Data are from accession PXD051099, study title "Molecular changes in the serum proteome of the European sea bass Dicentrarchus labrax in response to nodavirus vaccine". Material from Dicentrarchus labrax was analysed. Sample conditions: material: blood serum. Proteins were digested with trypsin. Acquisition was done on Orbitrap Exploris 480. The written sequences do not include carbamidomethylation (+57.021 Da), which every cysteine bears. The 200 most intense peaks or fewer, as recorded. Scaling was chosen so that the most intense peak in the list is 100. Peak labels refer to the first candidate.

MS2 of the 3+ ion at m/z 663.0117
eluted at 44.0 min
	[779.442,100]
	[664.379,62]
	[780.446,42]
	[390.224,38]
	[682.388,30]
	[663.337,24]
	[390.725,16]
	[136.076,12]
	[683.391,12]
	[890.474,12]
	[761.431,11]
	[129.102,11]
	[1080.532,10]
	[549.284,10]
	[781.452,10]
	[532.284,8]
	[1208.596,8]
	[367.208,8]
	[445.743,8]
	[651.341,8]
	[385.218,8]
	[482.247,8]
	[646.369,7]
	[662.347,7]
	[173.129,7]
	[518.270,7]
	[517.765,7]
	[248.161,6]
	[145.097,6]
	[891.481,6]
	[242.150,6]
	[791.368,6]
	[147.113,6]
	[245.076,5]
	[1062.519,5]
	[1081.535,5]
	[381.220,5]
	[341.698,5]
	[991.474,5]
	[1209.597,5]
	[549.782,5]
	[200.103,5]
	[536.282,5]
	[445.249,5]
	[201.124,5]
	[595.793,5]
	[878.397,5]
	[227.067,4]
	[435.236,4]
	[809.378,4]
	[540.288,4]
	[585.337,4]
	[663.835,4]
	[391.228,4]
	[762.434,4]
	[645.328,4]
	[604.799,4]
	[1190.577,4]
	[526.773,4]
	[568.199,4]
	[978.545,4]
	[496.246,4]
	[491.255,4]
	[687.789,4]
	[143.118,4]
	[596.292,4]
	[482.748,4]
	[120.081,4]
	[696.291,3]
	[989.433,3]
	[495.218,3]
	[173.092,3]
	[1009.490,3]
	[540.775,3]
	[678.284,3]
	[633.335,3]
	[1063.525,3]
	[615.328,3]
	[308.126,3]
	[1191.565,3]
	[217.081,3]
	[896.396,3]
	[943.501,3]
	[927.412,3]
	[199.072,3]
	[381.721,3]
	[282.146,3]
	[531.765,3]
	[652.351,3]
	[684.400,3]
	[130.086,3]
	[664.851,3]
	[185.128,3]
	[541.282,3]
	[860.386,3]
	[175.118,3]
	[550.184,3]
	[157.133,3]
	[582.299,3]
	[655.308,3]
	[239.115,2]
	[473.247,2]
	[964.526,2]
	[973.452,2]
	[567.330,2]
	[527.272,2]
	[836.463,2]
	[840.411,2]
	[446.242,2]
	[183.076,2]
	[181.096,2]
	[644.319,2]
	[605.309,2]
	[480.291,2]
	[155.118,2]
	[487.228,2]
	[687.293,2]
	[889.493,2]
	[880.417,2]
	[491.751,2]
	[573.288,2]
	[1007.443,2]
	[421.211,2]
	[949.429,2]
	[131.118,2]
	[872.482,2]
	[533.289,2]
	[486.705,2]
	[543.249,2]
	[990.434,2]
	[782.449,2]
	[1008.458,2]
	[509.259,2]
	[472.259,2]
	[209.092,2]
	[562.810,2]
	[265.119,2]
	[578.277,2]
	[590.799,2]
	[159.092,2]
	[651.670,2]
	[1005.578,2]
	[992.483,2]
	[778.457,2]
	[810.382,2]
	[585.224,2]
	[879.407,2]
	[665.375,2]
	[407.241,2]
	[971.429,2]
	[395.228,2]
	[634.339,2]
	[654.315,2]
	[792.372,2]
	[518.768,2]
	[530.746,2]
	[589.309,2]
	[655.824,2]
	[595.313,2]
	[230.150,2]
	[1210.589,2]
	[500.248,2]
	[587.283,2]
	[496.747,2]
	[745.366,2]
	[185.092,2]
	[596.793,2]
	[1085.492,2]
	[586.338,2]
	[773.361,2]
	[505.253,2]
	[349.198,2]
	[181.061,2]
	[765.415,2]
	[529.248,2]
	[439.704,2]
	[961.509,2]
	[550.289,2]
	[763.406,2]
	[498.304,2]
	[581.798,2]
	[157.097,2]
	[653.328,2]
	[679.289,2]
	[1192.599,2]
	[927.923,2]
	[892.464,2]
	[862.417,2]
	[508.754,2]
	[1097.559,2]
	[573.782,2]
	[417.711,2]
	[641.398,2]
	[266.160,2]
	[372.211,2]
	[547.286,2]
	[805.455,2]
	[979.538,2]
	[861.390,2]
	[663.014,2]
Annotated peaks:
mz,ion
147.113,y1
248.161,y2
385.218,y3
498.304,y4
585.337,y5
682.388,y6
341.698,y6^2
779.442,y7
390.224,y7^2
978.545,y9
646.369,y12^2
836.463,y15^2
245.076,b2
568.199,b5
696.291,b6
809.378,b7
1009.490,b9
505.253,b9^2
1080.532,b10
540.775,b10^2
1208.596,b11
604.799,b11^2
653.328,b12^2
745.366,b14^2
129.102,y1-18
130.086,y1-17
230.150,y2-18
367.208,y3-18
480.291,y4-18
567.330,y5-18
761.431,y7-18
381.220,y7-18^2
889.493,y8-18
890.474,y8-17
445.249,y8-18^2
445.743,y8-17^2
961.509,y9-17
227.067,b2-18
550.184,b5-18
678.284,b6-18
791.368,b7-18
878.397,b8-18
439.704,b8-18^2
991.474,b9-18
496.246,b9-18^2
1062.519,b10-18
531.765,b10-18^2
1190.577,b11-18
1191.565,b11-17
595.793,b11-18^2
644.319,b12-18^2
217.081,a2
663.014,prec^3
157.097,int(PS-28)
157.133,int(LA-28)
173.129,int(LS-28)
185.092,int(PS)
185.128,int(LA)
200.103,int(AQ)
201.124,int(LS)
239.115,int(HT)
266.160,int(HK)
282.146,int(PPS)
395.228,int(PPSL)
435.236,int(PSLH)
532.284,int(PPSLH)
536.282,int(PSLHT)
633.335,int(PPSLHT)
381.721,y7-18^2 M+1
390.725,y7^2 M+1
391.228,y7^2 M+2
446.242,y8-17^2 M+1
496.747,b9-18^2 M+1
533.289,int(PPSLH) M+1
586.338,y5 M+1
596.292,b11-18^2 M+1
596.793,b11-18^2 M+2
634.339,int(PPSLHT) M+1
679.289,b6-18 M+1
683.391,y6 M+1
684.400,y6 M+2
762.434,y7-18 M+1
780.446,y7 M+1
781.452,y7 M+2
782.449,y7 M+3
792.372,b7-18 M+1
810.382,b7 M+1
879.407,b8-18 M+1
891.481,y8-17 M+1
992.483,b9-18 M+1
1063.525,b10-18 M+1
1081.535,b10 M+1
1209.597,b11 M+1
Proposed peptide: EDADHKLSLAQPPSLHTK
ID confidence: 99%
Calculated mass: 1986.0171 Da
Matched intensity: 61%
Cleavages seen: 14 of 17
Organism: Dicentrarchus labrax
Observed mass: 1986.013 Da
Residues the ladder does not order: E1-D2, D4-H5, S8-L9